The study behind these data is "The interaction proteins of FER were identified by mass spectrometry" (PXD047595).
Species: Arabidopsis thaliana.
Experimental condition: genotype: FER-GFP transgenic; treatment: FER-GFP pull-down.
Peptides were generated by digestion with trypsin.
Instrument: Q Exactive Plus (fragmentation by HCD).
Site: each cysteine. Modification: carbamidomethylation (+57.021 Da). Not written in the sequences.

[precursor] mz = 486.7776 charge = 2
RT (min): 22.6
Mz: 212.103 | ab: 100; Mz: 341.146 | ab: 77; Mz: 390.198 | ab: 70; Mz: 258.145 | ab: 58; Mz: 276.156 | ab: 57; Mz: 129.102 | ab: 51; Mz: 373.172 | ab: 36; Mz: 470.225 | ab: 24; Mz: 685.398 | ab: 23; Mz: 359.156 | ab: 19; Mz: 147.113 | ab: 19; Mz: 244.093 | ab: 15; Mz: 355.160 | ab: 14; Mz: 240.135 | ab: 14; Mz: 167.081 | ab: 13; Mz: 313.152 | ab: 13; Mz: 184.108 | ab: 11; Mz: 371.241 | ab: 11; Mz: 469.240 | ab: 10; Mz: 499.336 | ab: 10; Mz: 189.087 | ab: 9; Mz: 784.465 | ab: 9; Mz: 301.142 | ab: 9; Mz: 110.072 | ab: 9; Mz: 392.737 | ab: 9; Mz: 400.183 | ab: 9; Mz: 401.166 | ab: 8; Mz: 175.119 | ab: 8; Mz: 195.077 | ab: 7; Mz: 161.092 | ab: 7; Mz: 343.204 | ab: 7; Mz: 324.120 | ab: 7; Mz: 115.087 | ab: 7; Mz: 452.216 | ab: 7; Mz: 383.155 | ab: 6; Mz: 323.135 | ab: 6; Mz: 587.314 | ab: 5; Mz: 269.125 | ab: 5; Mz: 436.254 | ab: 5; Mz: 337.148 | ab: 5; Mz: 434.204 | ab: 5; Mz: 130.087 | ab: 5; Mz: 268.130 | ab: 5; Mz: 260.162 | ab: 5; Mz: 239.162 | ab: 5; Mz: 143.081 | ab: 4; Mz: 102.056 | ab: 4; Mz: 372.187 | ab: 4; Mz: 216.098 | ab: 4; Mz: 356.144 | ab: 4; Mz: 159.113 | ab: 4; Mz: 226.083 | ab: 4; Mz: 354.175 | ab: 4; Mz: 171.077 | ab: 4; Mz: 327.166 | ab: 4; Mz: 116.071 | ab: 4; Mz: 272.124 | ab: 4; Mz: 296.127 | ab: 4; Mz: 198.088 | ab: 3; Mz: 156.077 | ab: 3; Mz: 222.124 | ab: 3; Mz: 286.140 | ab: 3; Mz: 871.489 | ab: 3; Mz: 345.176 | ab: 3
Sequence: TSVGEKPVR
Confidence: 90%
Other contenders: none found
Theoretical neutral mass: 971.5400 Da; Error: +0.7 ppm; Protein match: Malate dehydrogenase 2, cytoplasmic (MDH2, P57106); Position in protein: 203-211; Organism: Arabidopsis thaliana; Observed mass: 971.541 Da
Peaks accounted for: 102.056 immonium E, 161.092 a2+, 171.077 b2-H2O+, 175.119 y1+, 189.087 b2+, 260.162 a3+, 327.166 b4-H2O+, 343.204 y6++, 345.176 b4+, 371.241 y3+, 392.737 y7++, 436.254 y8++, 499.336 y4+, 685.398 y6+, 784.465 y7+, 871.489 y8+